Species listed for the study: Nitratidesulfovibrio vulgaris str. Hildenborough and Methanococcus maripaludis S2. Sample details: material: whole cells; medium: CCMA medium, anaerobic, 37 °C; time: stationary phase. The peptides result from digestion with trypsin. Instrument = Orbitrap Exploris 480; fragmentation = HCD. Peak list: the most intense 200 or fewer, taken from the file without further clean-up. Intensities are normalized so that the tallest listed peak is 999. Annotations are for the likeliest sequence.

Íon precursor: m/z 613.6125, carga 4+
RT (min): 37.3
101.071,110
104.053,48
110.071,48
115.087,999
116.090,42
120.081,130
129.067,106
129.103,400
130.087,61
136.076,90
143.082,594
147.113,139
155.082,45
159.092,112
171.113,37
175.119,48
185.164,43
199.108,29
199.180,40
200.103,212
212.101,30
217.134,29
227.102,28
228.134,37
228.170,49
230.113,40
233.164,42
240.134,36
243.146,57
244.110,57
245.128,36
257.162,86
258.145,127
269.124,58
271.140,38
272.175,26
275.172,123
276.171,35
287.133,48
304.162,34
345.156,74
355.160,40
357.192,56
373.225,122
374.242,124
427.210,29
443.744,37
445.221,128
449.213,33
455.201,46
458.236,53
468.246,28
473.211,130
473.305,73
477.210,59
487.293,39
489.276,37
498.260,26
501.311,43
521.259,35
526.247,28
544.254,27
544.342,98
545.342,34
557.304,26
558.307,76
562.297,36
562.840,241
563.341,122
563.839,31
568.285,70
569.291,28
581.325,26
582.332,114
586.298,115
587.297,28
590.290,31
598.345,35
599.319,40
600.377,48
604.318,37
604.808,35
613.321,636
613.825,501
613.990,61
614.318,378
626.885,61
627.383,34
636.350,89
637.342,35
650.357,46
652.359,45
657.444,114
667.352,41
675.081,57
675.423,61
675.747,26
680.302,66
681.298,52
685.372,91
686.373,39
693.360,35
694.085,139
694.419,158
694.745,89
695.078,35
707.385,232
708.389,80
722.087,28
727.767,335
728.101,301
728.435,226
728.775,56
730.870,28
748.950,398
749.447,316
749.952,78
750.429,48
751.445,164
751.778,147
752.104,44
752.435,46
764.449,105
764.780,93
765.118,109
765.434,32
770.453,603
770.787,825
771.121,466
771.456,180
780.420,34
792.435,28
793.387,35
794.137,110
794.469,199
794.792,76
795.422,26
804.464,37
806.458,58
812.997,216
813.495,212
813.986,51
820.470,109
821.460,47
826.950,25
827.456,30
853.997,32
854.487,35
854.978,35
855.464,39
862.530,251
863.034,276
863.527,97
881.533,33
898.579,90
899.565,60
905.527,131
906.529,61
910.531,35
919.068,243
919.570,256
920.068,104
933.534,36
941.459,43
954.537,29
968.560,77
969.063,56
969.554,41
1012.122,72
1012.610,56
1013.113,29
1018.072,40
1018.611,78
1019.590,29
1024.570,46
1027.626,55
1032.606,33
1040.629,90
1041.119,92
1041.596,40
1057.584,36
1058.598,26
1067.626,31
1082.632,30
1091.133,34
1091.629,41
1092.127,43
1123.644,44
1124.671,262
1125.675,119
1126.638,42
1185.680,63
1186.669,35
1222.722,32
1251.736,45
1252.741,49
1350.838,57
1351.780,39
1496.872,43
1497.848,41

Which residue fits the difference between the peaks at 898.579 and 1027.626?
Observed difference: 129.047. Matching residue: glutamate (E). Residue mass: 129.043.

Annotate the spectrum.
147.113 [y1]; 275.172 [y2]; 374.242 [y3]; 473.305 [y4]; 544.342 [y5]; 898.579 [y8]; 1027.626 [y9]; 1124.671 [y10]; 562.840 [y10++]; 626.885 [y11++]; 1496.872 [y13]; 748.950 [y13++]; 812.997 [y14++]; 862.530 [y15++]; 919.068 [y16++]; 1012.122 [y17++]; 675.081 [y17+++]; 1040.629 [y18++]; 694.085 [y18+++]; 1091.133 [y19++]; 727.767 [y19+++]; 751.445 [y20+++]; 563.839 [y20++++]; 770.453 [y21+++]; 794.137 [y22+++]; 143.082 [b2]; 200.103 [b3]; 271.140 [b4]; 827.456 [b9]; 954.537 [b18++]; 129.103 [y1-H2O]; 130.087 [y1-NH3]; 257.162 [y2-H2O]; 258.145 [y2-NH3]; 1082.632 [y19-NH3++]; 115.087 [a2]; 243.146 [a4]; 129.067 [int. AG]; 171.113 [int. AV]; 199.108 [int. PE-CO]; 212.101 [int. GAT-H2O]; 217.134 [int. PF-CO]; 227.102 [int. PE]; 228.134 [int. VQ]; 228.170 [int. VK]; 230.113 [int. GAT]; 244.110 [int. GW]; 245.128 [int. PF]; 276.171 [int. FK]; 287.133 [int. GATG]; 345.156 [int. TGW]; 355.160 [int. PEQ]; 357.192 [int. GWI]; 373.225 [int. KPF]; 468.246 [int. PEQL]; 599.319 [int. PFKPE]; 101.071 [imm. Q]; 120.081 [imm. F]; 159.092 [imm. W]; 116.090 [a2 iso1]; 545.342 [y5 iso1]; 563.341 [y10++ iso1]; 627.383 [y11++ iso1]; 694.419 [y18+++ iso1]; 728.101 [y19+++ iso1]; 728.435 [y19+++ iso2]; 728.775 [y19+++ iso3]; 749.447 [y13++ iso1]; 749.952 [y13++ iso2]; 751.778 [y20+++ iso1]; 770.787 [y21+++ iso1]; 771.121 [y21+++ iso2]; 771.456 [y21+++ iso3]; 794.469 [y22+++ iso1]; 813.495 [y14++ iso1]; 863.034 [y15++ iso1]; 919.570 [y16++ iso1]; 920.068 [y16++ iso2]; 1091.629 [y19++ iso1]; 1092.127 [y19++ iso2]; 1125.675 [y10 iso1]

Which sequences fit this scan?
AAGATGWIVKPFKPEQLLAVVQK 99%